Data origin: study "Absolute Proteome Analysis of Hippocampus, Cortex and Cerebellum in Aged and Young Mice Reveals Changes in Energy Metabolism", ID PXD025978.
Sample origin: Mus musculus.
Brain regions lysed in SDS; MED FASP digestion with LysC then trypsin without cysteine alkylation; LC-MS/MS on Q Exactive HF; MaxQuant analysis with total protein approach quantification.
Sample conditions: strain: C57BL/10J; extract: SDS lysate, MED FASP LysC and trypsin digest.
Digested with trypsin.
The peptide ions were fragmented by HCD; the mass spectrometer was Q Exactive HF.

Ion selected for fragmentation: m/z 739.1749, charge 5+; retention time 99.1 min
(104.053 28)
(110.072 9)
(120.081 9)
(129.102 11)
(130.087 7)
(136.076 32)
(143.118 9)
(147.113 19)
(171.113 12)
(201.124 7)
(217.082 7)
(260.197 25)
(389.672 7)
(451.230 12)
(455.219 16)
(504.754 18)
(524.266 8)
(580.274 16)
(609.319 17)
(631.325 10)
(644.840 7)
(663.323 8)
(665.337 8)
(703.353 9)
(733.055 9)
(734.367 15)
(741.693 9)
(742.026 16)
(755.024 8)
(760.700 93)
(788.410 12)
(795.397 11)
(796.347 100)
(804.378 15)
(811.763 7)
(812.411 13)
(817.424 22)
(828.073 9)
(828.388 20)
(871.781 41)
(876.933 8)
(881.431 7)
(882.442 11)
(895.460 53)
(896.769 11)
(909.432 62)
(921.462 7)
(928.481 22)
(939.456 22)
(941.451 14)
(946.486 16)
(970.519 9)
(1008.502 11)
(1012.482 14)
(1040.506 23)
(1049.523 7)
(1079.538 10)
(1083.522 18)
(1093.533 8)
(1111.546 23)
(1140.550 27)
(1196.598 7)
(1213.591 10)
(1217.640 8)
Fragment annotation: 147.113 is y1 +K, 260.197 is y2 +I, 812.411 is y6, 941.451 is y7 +E, 1012.482 is y8 +A, 1083.522 is y9 +A, 1196.598 is y10 +L, 663.323 is y11(2+) +E, 734.367 is y13(2+) +AA, 876.933 is y16(2+) +DAV, 788.410 is y22(3+), 817.424 is y23(3+) +S, 871.781 is y24(3+) +Y, 895.460 is y25(3+) +A, 928.481 is y26(3+) +V, 451.230 is b4, 580.274 is b5 +E, 796.347 is b7 +TD, 909.432 is b8 +I, 455.219 is b8(2+), 1008.502 is b9 +V, 504.754 is b9(2+), 1079.538 is b10 +A, 129.102 is y1-H2O, 130.087 is y1-NH3, 389.672 is b7-H2O(2+), 143.118 is internal-VA-CO, 171.113 is internal-VA, 217.082 is internal-TD, 110.072 is H immonium, 136.076 is Y immonium
Shortlist:
1. HEAIETDIVAYSGRVQAVDAVAAELAAEHYHDIK - confident
Modified residues: none; Calculated mass: 3690.8278 Da; Precursor mass error: +2.8 ppm; Intensity explained: 56%; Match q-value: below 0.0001; Protein match: Spectrin beta chain (Sptbn2, Q68FG2); Species: Mus musculus